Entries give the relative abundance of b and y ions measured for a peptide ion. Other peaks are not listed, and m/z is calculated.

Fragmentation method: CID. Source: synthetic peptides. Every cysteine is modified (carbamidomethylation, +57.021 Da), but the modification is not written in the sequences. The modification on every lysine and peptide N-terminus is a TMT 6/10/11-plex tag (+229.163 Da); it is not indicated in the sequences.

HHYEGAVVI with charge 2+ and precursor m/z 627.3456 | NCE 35
<231.1703, 1> = y2
<367.2291, 1> = b1
<398.7006, 1> = b4(2+)
<427.2113, 3> = b5(2+)
<462.7299, 39> = b6(2+)
<504.2880, 2> = b2
<512.2641, 100> = b7(2+)
<561.7983, 80> = b8(2+)
<587.3399, 1> = y6
<667.3514, 2> = b3
<796.3940, 2> = b4
<924.4525, 3> = b6
<1023.5209, 4> = b7

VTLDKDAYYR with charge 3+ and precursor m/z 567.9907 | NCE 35
<175.1190, 11> = y1
<329.2386, 12> = b1
<338.1823, 3> = y2
<430.2863, 6> = b2
<501.2456, 5> = y3
<508.3312, 10> = b5(2+)
<522.7874, 100> = y6(2+)
<543.3704, 12> = b3
<572.2827, 34> = y4
<580.3009, 3> = y7(2+)
<601.3633, 39> = b7(2+)
<636.8429, 7> = y8(2+)
<658.3973, 53> = b4
<682.8950, 47> = b8(2+)
<687.3097, 38> = y5
<764.4266, 66> = b9(2+)
<1044.5675, 1> = y6
<1373.7262, 1> = y9

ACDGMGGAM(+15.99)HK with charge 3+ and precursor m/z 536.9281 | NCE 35
<257.1710, 19> = y2(2+)
<330.6887, 12> = y3(2+)
<376.2757, 50> = y1
<394.7180, 6> = y5(2+)
<423.2287, 12> = y6(2+)
<461.2380, 12> = b2
<488.7489, 12> = y7(2+)
<513.3347, 62> = y2
<517.2596, 100> = y8(2+)
<576.2649, 25> = b3
<617.2543, 12> = b10(2+)
<633.2864, 12> = b4
<660.3701, 6> = y3
<764.3268, 6> = b5
<878.3698, 6> = b7
<949.4069, 19> = b8
<1096.4423, 6> = b9

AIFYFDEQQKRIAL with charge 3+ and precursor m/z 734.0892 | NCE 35
<301.2073, 7> = b1
<414.2914, 6> = b2
<415.2947, 2> = y5(2+)
<472.3242, 3> = y4
<479.3240, 2> = y6(2+)
<543.3533, 20> = y7(2+)
<561.3598, 9> = b3
<607.8746, 100> = y8(2+)
<665.3880, 4> = y9(2+)
<724.4232, 8> = b4
<820.4539, 4> = y11(2+)
<829.5821, 2> = y5
<864.9717, 6> = b10(2+)
<871.4915, 6> = b5
<893.9881, 18> = y12(2+)
<943.0223, 2> = b11(2+)
<950.5302, 14> = y13(2+)
<957.6407, 4> = y6
<986.5185, 61> = b6
<1035.0829, 2> = b13(2+)
<1115.5610, 6> = b7
<1214.7418, 2> = y8

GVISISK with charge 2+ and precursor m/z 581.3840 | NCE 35
<287.1917, 39> = b1
<376.2757, 49> = y1
<386.2601, 100> = b2
<463.3078, 63> = y2
<499.3441, 86> = b3
<576.3918, 31> = y3
<586.3762, 20> = b4
<663.4238, 94> = y4
<699.4603, 45> = b5
<776.5079, 92> = y5
<786.4922, 24> = b6
<875.5764, 14> = y6

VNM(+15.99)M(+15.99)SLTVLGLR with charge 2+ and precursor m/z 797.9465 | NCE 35
<329.2386, 100> = b1
<658.4246, 50> = y6
<937.4684, 50> = b6
<1250.6686, 50> = b9
<1266.6544, 100> = y11

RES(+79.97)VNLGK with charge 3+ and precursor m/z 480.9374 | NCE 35
<258.1606, 1> = b2(2+)
<341.6598, 1> = b3(2+)
<376.2757, 4> = y1
<391.1940, 1> = b4(2+)
<433.2972, 12> = y2
<448.2155, 100> = b5(2+)
<463.7491, 7> = y6(2+)
<504.7575, 9> = b6(2+)
<533.2682, 1> = b7(2+)
<546.3813, 5> = y3
<660.4242, 4> = y4
<759.4926, 1> = y5